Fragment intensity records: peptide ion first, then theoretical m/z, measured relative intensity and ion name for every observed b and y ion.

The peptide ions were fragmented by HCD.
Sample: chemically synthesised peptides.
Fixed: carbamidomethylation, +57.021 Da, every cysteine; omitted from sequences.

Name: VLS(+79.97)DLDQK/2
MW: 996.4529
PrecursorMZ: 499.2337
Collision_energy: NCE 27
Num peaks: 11
147.113 22 y1
213.160 44 b2
275.171 42 y2
380.158 5 b3
390.198 15 y3
449.700 21 y7^2
503.282 16 y4
618.309 19 y5
723.296 8 b6
785.308 100 y6
898.392 18 y7

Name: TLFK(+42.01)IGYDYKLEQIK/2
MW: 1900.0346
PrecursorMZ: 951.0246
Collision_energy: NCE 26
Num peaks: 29
147.113 5 y1
215.139 15 b2
260.197 6 y2
362.207 7 b3
388.255 6 y3
517.298 6 y4
532.313 43 b4
630.382 9 y5
645.397 15 b5
685.372 2 y11^2
702.419 2 b6
758.477 5 y6
770.424 24 y12^2
821.430 6 b13^2
843.959 63 y13^2
865.482 1 b7
877.972 2 b14^2
900.501 5 y14^2
921.540 19 y7
980.509 4 b8
1036.567 14 y8
1199.631 13 y9
1256.652 100 y10
1369.736 45 y11
1384.751 2 b11
1513.794 6 b12
1539.842 9 y12
1686.910 4 y13
1754.936 1 b14

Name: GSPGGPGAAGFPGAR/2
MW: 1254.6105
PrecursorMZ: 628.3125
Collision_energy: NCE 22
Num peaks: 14
356.156 4 b5
400.230 5 y4
450.738 5 y10^2
479.249 2 y11^2
547.299 1 y5
556.286 100 y13^2
581.268 3 b8
604.320 5 y6
652.305 2 b9
675.357 6 y7
856.395 2 b11
900.469 6 y10
957.490 1 y11
1014.512 2 y12